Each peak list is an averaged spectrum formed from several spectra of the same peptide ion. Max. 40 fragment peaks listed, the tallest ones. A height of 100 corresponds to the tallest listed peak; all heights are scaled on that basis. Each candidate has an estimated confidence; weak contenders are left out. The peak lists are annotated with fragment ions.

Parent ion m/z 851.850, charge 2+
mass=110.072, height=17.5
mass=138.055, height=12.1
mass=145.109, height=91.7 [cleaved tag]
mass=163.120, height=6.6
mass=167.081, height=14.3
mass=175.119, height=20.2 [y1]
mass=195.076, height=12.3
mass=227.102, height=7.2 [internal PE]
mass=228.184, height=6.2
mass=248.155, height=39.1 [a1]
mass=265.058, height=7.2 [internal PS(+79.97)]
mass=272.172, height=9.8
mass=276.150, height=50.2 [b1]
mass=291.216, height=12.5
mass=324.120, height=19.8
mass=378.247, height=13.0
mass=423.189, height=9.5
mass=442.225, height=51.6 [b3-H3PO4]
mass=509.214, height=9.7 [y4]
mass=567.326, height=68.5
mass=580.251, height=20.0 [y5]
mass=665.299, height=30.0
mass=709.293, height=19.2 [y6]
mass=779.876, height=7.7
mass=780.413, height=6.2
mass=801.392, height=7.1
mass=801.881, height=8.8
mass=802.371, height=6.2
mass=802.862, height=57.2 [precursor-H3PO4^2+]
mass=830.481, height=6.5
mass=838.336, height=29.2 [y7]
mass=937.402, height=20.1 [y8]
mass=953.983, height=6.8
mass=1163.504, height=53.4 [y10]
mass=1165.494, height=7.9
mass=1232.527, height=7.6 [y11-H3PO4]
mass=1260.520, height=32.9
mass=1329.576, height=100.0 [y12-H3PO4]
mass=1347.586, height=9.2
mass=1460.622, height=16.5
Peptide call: (+144.10)-MPS(+79.97)PEVEEASC(+57.02)SR
P(correct): 0.99
Modifications: an iTRAQ 4-plex tag on the N-terminus, phosphorylation on S3 and carbamidomethylation on C11; Molecular formula: C62[13C]3H108N18[15N]O28PS2; Monoisotopic mass: 1701.6861 Da; Protein's organism: Mus musculus

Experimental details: Sample species: Mus musculus. Fragmentation: HCD.